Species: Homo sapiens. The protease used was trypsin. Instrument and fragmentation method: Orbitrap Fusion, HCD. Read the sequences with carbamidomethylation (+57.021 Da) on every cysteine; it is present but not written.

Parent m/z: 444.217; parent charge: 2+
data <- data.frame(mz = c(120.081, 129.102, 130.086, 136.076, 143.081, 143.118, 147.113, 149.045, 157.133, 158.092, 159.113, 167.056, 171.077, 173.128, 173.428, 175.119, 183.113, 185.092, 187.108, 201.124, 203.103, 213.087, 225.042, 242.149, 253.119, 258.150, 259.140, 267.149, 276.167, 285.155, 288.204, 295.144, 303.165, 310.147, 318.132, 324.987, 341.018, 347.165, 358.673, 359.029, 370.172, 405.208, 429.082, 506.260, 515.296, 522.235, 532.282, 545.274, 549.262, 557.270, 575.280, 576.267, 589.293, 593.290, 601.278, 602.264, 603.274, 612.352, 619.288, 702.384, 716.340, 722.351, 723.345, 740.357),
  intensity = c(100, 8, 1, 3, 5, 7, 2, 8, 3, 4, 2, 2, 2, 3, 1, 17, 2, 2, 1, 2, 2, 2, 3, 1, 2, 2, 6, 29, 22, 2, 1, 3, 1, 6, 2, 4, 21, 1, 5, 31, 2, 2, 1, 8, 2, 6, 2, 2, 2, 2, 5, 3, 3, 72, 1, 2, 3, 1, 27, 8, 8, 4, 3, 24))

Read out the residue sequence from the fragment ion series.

Neutral mass 886.419 Da (precursor m/z 444.217, 2+).

Reading from the C-terminal end, the y series starts at water plus a proton (19.018):
y1 175.119: +156.101 = R
y2 276.167: +101.048 = T
y3 405.208: +129.041 = E
y4 506.260: +101.052 = T
y5 593.290: +87.030 = S
y6 740.357: +147.067 = F
Gap from the last y ion to MH+: 147.07 = F

The peptide assignment is FFSTETR, for which the calculated mass is 886.418 Da.

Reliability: high
Explained peaks: {"Imm-F": 120.08, "y(1)-NH3": 158.09, "y(1)": 175.12, "y(2)-NH3": 259.14, "a(2)": 267.15, "y(2)": 276.17, "b(2)": 295.14, "internal-STE": 318.13, "y(3)": 405.21, "y(4)": 506.26, "y(5)-H2O": 575.28, "y(5)-NH3": 576.27, "y(5)": 593.29, "y(6)-H2O": 722.35, "y(6)": 740.36}